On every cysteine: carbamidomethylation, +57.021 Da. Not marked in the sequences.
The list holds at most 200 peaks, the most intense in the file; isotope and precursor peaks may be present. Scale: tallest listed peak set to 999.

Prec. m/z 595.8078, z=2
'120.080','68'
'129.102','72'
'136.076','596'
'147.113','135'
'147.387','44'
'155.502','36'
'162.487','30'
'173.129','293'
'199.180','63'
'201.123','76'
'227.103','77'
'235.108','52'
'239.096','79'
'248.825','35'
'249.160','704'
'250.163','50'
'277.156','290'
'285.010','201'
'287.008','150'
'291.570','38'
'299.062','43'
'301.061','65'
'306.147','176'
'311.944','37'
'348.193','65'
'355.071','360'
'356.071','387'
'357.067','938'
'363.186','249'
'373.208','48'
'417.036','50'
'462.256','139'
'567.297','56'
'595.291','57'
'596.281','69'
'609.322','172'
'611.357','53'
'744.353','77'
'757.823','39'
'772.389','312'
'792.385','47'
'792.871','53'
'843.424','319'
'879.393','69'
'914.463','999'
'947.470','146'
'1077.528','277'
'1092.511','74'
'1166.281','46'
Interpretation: LYAAYFVSEK
Match confidence: 0.99
PTMs: none
Formula: C58H83N11O16
Precursor mass error: -0.7 ppm
Matched intensity: 55%
Protein's organism: Trichoplusia ni
Peak labels:
F immonium: 120.080
y1-H2O: 129.102
Y immonium: 136.076
y1: 147.113
internal-YA: 235.108
a2: 249.160
a2 M+1: 250.163
b2: 277.156
internal-YAA: 306.147
b3: 348.193
y3: 363.186
y4: 462.256
y5: 609.322
y6: 772.389
y7: 843.424
y8: 914.463
y9: 1077.528

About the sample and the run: The study covers Spodoptera frugiperda and Trichoplusia ni. Conditions of this sample: strain: High Five; material: cells; extract: tryptic peptides, high pH reversed-phase prefractionated; method: MaxQuant Andromeda peak list, HCD FTMS. Digestion of the proteins employed trypsin. Peaks come from MaxQuant's processed lists, in which most multiply charged fragments are given as 1+.